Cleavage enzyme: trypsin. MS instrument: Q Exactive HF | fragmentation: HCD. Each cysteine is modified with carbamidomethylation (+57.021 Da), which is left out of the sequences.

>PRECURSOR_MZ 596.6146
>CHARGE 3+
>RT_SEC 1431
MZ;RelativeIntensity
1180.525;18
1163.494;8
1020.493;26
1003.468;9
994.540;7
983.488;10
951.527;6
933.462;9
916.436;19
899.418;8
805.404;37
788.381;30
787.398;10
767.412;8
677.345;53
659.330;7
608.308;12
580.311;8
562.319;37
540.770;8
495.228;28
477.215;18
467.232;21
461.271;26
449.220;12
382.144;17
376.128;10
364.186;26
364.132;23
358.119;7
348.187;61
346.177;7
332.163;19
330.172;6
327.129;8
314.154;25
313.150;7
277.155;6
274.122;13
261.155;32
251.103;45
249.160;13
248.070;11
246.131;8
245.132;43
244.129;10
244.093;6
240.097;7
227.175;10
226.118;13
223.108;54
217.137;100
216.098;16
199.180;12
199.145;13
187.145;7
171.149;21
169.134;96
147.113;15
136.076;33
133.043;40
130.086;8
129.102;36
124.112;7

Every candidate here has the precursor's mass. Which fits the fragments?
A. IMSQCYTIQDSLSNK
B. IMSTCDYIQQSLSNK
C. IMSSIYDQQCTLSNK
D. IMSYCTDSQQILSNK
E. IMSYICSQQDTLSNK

E.

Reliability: 99%
Fragment ions: 129.102 = y1-H2O, 130.086 = y1-NH3, 133.043 = imm(C(cam)), 136.076 = imm(Y), 147.113 = y1, 216.098 = internal SQ, 217.137 = a2, 223.108 = internal SY-CO, 244.093 = internal QD, 244.129 = y2-NH3, 245.132 = b2, 248.070 = internal CS, 249.160 = internal YI-CO, 251.103 = internal SY, 261.155 = y2, 274.122 = internal IC, 277.155 = internal YI, 314.154 = b3-H2O, 332.163 = b3, 346.177 = internal SYI-H2O, 348.187 = y3, 358.119 = internal CSQ-H2O, 364.132 = internal MSY-H2O, 364.186 = internal SYI, 376.128 = internal CSQ, 382.144 = internal MSY, 461.271 = y4, 467.232 = y8++, 477.215 = b4-H2O, 495.228 = b4, 562.319 = y5, 580.311 = a5, 608.308 = b5, 659.330 = y6-H2O, 677.345 = y6, 787.398 = y7-H2O, 788.381 = y7-NH3, 805.404 = y7, 916.436 = y8-NH3, 933.462 = y8, 1003.468 = y9-NH3, 1020.493 = y9, 1163.494 = y10-NH3, 1180.525 = y10